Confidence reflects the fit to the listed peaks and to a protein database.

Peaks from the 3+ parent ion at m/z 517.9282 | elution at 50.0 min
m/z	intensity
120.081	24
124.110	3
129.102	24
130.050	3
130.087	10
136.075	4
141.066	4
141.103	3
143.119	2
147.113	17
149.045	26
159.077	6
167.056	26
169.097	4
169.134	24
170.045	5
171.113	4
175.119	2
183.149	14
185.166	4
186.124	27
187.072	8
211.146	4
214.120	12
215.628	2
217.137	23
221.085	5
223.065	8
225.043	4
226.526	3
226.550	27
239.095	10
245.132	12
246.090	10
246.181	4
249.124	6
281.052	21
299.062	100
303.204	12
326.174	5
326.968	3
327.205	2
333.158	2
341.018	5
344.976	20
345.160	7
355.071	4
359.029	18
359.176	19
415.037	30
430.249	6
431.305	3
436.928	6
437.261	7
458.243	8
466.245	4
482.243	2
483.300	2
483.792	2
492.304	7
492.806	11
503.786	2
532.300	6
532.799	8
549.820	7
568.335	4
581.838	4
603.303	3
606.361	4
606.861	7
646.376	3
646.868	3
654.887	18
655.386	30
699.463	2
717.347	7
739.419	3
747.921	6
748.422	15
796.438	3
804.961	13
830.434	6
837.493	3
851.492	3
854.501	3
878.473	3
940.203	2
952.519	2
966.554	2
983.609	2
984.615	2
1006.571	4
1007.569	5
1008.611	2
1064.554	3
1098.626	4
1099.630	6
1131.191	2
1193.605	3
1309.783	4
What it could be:
1. FEQGFIINHYAGR [good, 90%]
Modifications: none; Molecular formula: C72H102N20O19; Theoretical neutral mass: 1550.7630 Da; Share of listed intensity explained: 8%; Bonds covered: 5 of 12; Observed mass: 1550.763 Da; Stretches of unproven order: F1-I6, Y10-G12
Fragment ions: 120.081 = imm(F) | 136.075 = imm(Y) | 175.119 = y1+ | 249.124 = a2+ | 359.176 = y6++ | 466.245 = y4+ | 603.303 = y5+ | 717.347 = y6+ | 830.434 = y7+

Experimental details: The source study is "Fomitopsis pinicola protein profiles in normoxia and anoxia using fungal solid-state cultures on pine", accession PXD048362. Material from Fomitopsis pinicola was analysed. Proteins were cut into peptides with trypsin. Mass spectrometer: Orbitrap Exploris 480.